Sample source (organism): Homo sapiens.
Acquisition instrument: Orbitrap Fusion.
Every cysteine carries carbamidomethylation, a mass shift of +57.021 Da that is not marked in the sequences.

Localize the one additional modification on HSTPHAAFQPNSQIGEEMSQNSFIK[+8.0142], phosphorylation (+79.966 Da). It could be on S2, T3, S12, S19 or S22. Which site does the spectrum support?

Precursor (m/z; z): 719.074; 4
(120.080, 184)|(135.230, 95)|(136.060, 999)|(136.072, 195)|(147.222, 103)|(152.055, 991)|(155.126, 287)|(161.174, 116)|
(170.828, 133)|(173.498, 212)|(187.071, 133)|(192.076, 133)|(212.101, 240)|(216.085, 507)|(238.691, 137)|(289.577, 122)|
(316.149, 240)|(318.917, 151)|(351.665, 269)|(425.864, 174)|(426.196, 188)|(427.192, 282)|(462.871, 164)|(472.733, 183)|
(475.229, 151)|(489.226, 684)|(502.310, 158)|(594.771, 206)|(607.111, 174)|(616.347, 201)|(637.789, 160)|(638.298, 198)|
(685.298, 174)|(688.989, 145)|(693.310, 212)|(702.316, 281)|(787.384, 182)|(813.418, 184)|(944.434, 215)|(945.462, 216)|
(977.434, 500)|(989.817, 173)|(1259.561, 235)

S19 is the modified position, so the peptide reads HSTPHAAFQPNSQIGEEMS[+79.9663]QNSFIK[+8.0142]. Putting the modification on S19 matches y4 at 502.310 and y5 at 616.347; putting it on S22 does not. A modification at S19 accounts for b12+++ at 425.864, b12++ at 638.298 and b15++ at 787.384, whereas one at S12 does not. The modification must be on S19, not on T3, to fit b9++ at 489.226, b7 at 702.316 and b9 at 977.434.

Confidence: very high
Peak identities:
mz,ion
155.126,y1 +K[+8.0142]
502.310,y4 +SFI
616.347,y5 +N
637.789,y22++++
212.101,b4++
316.149,b6++ +HA
702.316,b7 +A
351.665,b7++
977.434,b9 +FQ
489.226,b9++
594.771,b11++ +PN
638.298,b12++ +S
425.864,b12+++
787.384,b15++ +QIG
813.418,y7-H3PO4
944.434,y8-H3PO4
472.733,y8-H3PO4++
1259.561,y11-H3PO4
693.310,b13-H2O++
187.071,int. GE
427.192,int. QPNS
120.080,Imm-F
426.196,b12+++ 13C